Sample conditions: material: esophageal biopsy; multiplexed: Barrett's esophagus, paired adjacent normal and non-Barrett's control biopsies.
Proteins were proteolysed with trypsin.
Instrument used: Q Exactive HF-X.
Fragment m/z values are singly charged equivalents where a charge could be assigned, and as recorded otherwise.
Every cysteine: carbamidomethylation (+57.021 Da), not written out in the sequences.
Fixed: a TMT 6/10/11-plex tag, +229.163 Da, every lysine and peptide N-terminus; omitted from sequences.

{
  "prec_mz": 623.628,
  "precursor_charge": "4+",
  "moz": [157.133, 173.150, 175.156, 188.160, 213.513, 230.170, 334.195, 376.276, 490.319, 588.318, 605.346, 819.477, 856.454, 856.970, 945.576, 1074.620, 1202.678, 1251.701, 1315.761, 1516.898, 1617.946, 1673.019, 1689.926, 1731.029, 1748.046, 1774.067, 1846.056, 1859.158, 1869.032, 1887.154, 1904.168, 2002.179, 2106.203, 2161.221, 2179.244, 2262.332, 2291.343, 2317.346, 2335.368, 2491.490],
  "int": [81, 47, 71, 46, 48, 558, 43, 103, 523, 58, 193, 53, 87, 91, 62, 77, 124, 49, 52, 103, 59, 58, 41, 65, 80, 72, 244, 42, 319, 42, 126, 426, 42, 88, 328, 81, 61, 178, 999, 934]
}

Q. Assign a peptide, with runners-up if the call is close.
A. TQEKEQIKTLN[Deamidated]NK, probability 99%

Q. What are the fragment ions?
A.
m/z 230.170: whole tag
m/z 376.276: y1
m/z 490.319: y2
m/z 588.318: b3
m/z 605.346: y3
m/z 819.477: y5
m/z 945.576: b4
m/z 1074.620: b5
m/z 1202.678: b6
m/z 1315.761: b7
m/z 1673.019: b8
m/z 1774.067: b9
m/z 1859.158: a10
m/z 1887.154: b10
m/z 1904.168: y10
m/z 2002.179: b11
m/z 2491.490: prec

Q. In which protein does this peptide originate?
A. Keratin, type II cytoskeletal 8 (KRT8, P05787), residues 89 to 101.

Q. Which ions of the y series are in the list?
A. y1, y2, y3, y5 and y10.